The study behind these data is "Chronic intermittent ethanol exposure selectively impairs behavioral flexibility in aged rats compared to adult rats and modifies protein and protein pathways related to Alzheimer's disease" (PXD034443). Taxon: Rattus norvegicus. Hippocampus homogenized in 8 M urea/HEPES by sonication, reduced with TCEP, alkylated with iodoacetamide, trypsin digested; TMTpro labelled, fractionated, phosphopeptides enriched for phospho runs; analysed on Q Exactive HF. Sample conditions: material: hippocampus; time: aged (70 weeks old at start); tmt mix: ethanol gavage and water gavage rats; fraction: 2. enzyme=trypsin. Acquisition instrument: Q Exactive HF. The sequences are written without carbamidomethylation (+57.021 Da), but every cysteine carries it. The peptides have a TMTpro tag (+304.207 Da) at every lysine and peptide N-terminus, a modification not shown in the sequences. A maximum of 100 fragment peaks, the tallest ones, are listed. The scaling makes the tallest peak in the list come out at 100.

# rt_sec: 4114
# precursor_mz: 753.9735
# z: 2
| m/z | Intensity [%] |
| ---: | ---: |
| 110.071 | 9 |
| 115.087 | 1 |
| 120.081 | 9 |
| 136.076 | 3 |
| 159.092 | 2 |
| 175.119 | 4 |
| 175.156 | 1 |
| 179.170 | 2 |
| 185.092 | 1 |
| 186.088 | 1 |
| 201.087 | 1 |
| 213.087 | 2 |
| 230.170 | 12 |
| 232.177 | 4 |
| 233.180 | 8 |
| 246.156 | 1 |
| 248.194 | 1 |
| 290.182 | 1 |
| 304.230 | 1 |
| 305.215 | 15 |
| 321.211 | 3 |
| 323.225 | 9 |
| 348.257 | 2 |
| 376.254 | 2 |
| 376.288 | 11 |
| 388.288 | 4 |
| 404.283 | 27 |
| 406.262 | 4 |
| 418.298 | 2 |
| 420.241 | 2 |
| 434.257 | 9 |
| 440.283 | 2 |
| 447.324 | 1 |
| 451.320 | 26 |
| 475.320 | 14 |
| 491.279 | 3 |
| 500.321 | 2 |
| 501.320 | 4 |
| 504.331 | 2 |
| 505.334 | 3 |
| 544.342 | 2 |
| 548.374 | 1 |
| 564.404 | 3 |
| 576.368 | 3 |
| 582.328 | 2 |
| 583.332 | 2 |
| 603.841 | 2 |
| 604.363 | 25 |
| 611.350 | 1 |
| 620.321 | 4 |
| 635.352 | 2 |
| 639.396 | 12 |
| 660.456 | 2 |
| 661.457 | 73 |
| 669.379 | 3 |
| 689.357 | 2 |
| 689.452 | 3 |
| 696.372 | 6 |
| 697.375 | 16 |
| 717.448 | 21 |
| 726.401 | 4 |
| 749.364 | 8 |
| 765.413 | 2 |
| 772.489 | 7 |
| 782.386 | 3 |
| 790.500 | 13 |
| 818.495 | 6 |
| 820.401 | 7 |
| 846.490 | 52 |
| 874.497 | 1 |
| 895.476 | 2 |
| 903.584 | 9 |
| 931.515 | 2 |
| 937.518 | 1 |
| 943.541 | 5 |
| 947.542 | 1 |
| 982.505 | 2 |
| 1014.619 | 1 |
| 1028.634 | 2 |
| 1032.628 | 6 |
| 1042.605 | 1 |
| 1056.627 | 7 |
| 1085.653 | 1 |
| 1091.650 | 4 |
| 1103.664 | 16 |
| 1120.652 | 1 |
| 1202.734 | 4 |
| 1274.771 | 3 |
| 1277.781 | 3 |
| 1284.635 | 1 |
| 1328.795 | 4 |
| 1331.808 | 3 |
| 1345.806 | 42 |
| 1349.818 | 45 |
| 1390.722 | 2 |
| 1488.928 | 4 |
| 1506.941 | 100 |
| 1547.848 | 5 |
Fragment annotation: 201.09 -> AE internal; 305.22 -> tag ion; 376.29 -> a1; 404.28 -> b1; 447.32 -> a2; 451.32 -> y1; 475.32 -> b2; 564.40 -> y2; 576.37 -> a3; 604.36 -> b3; 661.46 -> y3; 689.45 -> a4; 717.45 -> b4; 772.49 -> y4-H2O; 790.50 -> y4; 818.50 -> a5; 846.49 -> b5; 903.58 -> y5; 943.54 -> b6; 1014.62 -> y6-H2O; 1028.63 -> a7; 1032.63 -> y6; 1056.63 -> b7; 1085.65 -> y7-H2O; 1103.66 -> y7; 1506.94 -> prec
Potential peptides:
#1 VAELEPLK: 0.99
Modifications: only the fixed ones | Elemental formula: C57[13C]14H121N11[15N]4O19 | Calculated monoisotopic mass: 1505.9314 Da | Matched intensity: 58% | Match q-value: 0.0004 | Observed mass: 1505.932 Da | Residues the ladder does not order: none